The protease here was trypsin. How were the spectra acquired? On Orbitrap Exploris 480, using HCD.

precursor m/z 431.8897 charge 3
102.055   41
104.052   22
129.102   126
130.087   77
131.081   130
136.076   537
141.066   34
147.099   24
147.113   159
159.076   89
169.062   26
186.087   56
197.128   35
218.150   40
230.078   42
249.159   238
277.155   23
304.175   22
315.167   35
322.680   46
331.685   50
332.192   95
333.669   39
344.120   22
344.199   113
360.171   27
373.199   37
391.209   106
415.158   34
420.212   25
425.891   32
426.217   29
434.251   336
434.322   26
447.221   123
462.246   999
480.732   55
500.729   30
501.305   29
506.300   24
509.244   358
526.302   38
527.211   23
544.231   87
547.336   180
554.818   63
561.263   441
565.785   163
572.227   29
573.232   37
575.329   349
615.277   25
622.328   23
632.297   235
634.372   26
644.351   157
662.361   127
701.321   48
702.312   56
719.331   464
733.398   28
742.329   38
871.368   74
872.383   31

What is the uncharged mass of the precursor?
Applying (m/z − 1.00728) × 3 yields 1292.647 Da.

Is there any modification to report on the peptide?
The answer is no.

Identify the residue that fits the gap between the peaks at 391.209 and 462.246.
A difference of 71.037 is observed; it matches alanine (A), residue mass 71.037.

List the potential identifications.
RFSALSANDNAK
Posterior probability: 99%

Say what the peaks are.
462.246 = b4 | 719.331 = y7 | 561.263 = y5 | 575.329 = b5 | 434.251 = a4 | 632.297 = y6 | 547.336 = a5 | 147.113 = y1 | 644.351 = b6-H2O | 131.081 = internal-SA-CO | 662.361 = b6 | 129.102 = y1-H2O | 447.221 = y4 | 391.209 = b3 | 332.192 = y3 | 159.076 = internal-SA | 544.231 = y5-NH3 | 130.087 = y1-NH3 | 186.087 = internal-AN | 331.685 = b6²⁺ | 701.321 = y7-H2O | 322.680 = b6-H2O²⁺ | 230.078 = internal-ND | 218.150 = y2 | 373.199 = b3-H2O | 315.167 = y3-NH3 | 415.158 = internal-ANDN | 141.066 = internal-SA-H2O | 426.217 = precursor-NH3³⁺ | 733.398 = b7 | 360.171 = y7²⁺ | 615.277 = y6-NH3 | 304.175 = b2 | 344.120 = internal-NDN

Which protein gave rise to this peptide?
Maltodextrin phosphorylase (malP_2, A0A6N2UTD9, Bacteroides intestinalis), residues 715 to 726 (shared; other genes: 7).

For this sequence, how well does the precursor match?
Computed m/z 431.8897, giving 0.0 ppm error.

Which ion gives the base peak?
The ion observed at m/z 462.246 is b4. It represents the first 4 residues (RFSA), charge 1+.

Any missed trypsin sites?
1: after R1.